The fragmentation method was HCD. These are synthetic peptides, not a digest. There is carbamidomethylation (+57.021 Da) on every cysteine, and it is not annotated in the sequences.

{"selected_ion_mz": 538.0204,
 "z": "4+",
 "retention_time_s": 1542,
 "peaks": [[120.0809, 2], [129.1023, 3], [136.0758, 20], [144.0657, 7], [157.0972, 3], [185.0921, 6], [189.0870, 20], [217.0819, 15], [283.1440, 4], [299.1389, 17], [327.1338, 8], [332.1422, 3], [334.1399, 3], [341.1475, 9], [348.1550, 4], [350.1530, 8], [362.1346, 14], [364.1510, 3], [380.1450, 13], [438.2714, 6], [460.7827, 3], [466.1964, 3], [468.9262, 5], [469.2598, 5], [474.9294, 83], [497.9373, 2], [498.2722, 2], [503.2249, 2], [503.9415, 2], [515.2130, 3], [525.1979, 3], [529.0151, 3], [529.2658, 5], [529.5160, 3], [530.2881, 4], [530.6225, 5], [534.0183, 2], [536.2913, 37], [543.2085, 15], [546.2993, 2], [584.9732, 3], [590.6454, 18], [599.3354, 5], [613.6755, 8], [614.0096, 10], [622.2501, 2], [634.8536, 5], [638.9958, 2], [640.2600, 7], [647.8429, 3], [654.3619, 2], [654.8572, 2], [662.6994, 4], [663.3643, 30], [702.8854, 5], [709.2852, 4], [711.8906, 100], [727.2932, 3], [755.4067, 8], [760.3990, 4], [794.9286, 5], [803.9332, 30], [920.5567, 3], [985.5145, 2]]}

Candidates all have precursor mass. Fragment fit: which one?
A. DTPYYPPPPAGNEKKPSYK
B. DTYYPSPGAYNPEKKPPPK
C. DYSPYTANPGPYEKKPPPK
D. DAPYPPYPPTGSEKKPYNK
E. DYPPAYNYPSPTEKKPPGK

Candidate B.

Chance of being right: 0.99
Fragment matches: 438.2714 y4; 920.5567 y8; 460.7827 y8++; 599.3354 y10++; 634.8536 y11++; 663.3643 y12++; 711.8906 y13++; 474.9294 y13+++; 755.4067 y14++; 503.9415 y14+++; 803.9332 y15++; 536.2913 y15+++; 590.6454 y16+++; 217.0819 b2; 380.1450 b3; 543.2085 b4; 640.2600 b5; 727.2932 b6; 129.1023 y1-H2O; 654.3619 y12-H2O++; 654.8572 y12-NH3++; 702.8854 y13-H2O++; 794.9286 y15-H2O++; 362.1346 b3-H2O; 525.1979 b4-H2O; 622.2501 b5-H2O; 709.2852 b6-H2O; 189.0870 a2; 515.2130 a4; 157.0972 internal-PS-CO; 185.0921 internal-PS; 299.1389 internal-YY-CO; 327.1338 internal-YY; 341.1475 internal-NPE; 348.1550 internal-YPS; 503.2249 internal-PGAYN; 136.0758 Imm-Y